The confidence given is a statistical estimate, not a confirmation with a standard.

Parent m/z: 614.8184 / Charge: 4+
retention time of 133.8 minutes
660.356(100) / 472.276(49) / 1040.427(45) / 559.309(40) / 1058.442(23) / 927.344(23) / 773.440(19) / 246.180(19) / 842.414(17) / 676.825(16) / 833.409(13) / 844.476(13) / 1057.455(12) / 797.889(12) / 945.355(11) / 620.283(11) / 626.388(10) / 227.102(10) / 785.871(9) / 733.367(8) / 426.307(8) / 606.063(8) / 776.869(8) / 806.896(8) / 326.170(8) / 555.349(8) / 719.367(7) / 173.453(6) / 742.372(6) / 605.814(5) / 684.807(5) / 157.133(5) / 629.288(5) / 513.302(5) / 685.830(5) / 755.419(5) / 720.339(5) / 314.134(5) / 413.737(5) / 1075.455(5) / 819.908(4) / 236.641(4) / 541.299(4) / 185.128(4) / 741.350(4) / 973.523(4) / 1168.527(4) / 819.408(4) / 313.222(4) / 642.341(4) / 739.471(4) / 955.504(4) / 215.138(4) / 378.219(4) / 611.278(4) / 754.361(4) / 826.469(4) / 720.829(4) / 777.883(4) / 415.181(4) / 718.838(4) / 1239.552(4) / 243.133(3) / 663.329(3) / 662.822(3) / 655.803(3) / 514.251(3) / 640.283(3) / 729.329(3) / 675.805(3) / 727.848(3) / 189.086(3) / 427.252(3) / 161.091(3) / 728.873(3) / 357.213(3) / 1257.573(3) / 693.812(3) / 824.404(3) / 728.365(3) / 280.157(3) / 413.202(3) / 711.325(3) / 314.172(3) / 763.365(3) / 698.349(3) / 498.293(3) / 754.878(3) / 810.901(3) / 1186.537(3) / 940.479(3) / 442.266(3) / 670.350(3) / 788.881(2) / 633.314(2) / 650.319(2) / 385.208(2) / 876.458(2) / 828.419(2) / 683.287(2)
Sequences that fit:
1. EGDENREDIKALIEALTSPEVK	very strong
Theoretical neutral mass: 2455.2442 Da | Mass error: +0.1 ppm | Share of listed intensity explained: 73% | Backbone bonds with an ion: 12 of 21 | Order taken from the database: E1-D8, P19-E20, V21-K22
What each peak is:
  246.180 y2
  472.276 y4
  236.641 y4^2
  559.309 y5
  280.157 y5^2
  660.356 y6
  773.440 y7
  844.476 y8
  973.523 y9
  945.355 b8
  1058.442 b9
  1186.537 b10
  1257.573 b11
  629.288 b11^2
  685.830 b12^2
  742.372 b13^2
  806.896 b14^2
  842.414 b15^2
  633.314 b17^3
  357.213 y3-H2O
  541.299 y5-H2O
  642.341 y6-H2O
  378.219 y7-H2O^2
  826.469 y8-H2O
  413.737 y8-H2O^2
  955.504 y9-H2O
  927.344 b8-H2O
  1040.427 b9-H2O
  1168.527 b10-H2O
  1239.552 b11-H2O
  620.283 b11-H2O^2
  676.825 b12-H2O^2
  733.367 b13-H2O^2
  797.889 b14-H2O^2
  833.409 b15-H2O^2
  940.479 b17-H2O^2
  157.133 internal AL-CO
  161.091 internal TS-CO
  185.128 internal AL
  189.086 internal TS
  215.138 internal LT
  227.102 internal PE
  243.133 internal IE
  313.222 internal IKA
  314.134 internal SPE
  314.172 internal IEA
  326.170 internal PEV
  413.202 internal SPEV
  415.181 internal TSPE
  426.307 internal IKAL
  427.252 internal ALIE

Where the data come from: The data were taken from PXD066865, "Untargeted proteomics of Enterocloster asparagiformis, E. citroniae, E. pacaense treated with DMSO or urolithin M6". Experimental condition: material: cell lysate; treatment: vehicle (DMSO); time: 4 h. Enzymatic digestion was performed using trypsin. The mass spectrometer used for acquisition was Orbitrap Fusion.